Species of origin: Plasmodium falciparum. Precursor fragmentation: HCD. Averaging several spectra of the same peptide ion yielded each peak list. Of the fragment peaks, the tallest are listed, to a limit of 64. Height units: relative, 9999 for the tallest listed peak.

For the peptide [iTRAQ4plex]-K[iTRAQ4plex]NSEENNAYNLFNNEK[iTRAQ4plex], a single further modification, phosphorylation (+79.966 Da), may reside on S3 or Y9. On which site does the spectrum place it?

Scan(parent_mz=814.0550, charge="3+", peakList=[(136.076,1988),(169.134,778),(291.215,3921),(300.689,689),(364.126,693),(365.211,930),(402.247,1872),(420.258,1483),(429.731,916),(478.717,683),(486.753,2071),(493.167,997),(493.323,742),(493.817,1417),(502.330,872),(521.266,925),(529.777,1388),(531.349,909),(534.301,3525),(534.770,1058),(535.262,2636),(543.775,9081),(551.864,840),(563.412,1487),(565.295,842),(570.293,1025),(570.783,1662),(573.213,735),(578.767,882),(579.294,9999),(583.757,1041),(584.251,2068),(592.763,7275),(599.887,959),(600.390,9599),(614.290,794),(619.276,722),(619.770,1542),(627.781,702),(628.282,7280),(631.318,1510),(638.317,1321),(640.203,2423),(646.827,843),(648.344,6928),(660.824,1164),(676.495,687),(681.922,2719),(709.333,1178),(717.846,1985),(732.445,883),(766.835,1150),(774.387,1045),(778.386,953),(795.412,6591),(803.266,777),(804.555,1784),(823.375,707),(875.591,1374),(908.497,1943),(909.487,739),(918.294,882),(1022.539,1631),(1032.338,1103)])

The ion evidence from b(5)++ at 478.717, b(7)++ at 592.763 and b(8)++ at 628.282 matches a modified S3 and not a modification on Y9. S3 carries the modification: [iTRAQ4plex]-K[iTRAQ4plex]NS[Phospho]EENNAYNLFNNEK[iTRAQ4plex].

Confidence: very strong, 99%
Explained peaks:
* 579.294 = b(8)-H3PO4++
* 543.775 = b(7)-H3PO4++
* 628.282 = b(8)++
* 592.763 = b(7)++
* 648.344 = y(4)
* 795.412 = y(5)
* 291.215 = y(1)
* 534.301 = y(3)
* 486.753 = b(6)-H3PO4++
* 584.251 = b(7)-NH3++
* 136.076 = imm. Y
* 717.846 = b(10)-H3PO4++
* 908.497 = y(6)
* 402.247 = y(2)-H2O
* 1022.539 = y(7)
* 619.770 = b(8)-NH3++
* 631.318 = y(4)-NH3
* 420.258 = y(2)
* 660.824 = b(9)-H3PO4++
* 766.835 = b(10)++
* 774.387 = b(11)-H3PO4++
* 583.757 = b(7)-H2O++
* 778.386 = y(5)-NH3
* 365.211 = b(4)-H3PO4++
* 429.731 = b(5)-H3PO4++
* 531.349 = b(2)
* 909.487 = y(6) isotope
* 619.276 = b(8)-H2O++
* 823.375 = b(11)++
* 300.689 = b(3)-H3PO4++
* 478.717 = b(5)++